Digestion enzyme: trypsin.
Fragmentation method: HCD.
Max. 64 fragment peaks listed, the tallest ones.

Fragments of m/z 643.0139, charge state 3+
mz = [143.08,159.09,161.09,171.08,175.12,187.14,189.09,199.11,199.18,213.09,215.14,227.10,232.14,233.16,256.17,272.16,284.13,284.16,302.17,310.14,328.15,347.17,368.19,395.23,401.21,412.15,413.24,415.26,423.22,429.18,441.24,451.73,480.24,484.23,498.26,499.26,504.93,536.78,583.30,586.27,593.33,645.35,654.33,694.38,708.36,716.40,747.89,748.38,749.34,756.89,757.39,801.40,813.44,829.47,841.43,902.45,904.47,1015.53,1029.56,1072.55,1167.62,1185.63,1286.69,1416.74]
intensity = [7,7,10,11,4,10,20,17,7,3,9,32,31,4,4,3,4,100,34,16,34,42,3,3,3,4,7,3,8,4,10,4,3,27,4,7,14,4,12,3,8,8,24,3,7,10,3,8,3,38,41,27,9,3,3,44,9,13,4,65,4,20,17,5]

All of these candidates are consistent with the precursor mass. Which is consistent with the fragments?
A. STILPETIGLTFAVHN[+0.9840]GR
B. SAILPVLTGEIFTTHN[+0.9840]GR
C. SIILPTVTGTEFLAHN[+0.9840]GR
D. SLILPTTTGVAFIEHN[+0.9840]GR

Option A. Ion matches (b and y): 20 for A, 5 for B, 4 for C and 4 for D.

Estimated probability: 0.99
Fragment matches: 175.12 = y(1) | 232.14 = y(2) | 347.17 = y(3) | 484.23 = y(4) | 583.30 = y(5) | 654.33 = y(6) | 801.40 = y(7) | 902.45 = y(8) | 451.73 = y(8)++ | 1015.53 = y(9) | 1072.55 = y(10) | 536.78 = y(10)++ | 1185.63 = y(11) | 1286.69 = y(12) | 708.36 = y(13)++ | 756.89 = y(14)++ | 813.44 = y(15)++ | 189.09 = b(2) | 302.17 = b(3) | 415.26 = b(4) | 499.26 = y(9)-H2O++ | 1167.62 = y(11)-H2O | 747.89 = y(14)-H2O++ | 748.38 = y(14)-NH3++ | 171.08 = b(2)-H2O | 284.16 = b(3)-H2O | 161.09 = a(2) | 187.14 = internal TI-CO | 199.11 = internal PE-CO | 215.14 = internal TI | 227.10 = internal PE | 272.16 = internal TIG | 310.14 = internal PET-H2O | 328.15 = internal PET | 441.24 = internal LPET | 498.26 = internal PETIG | 757.39 = y(14)++ isotope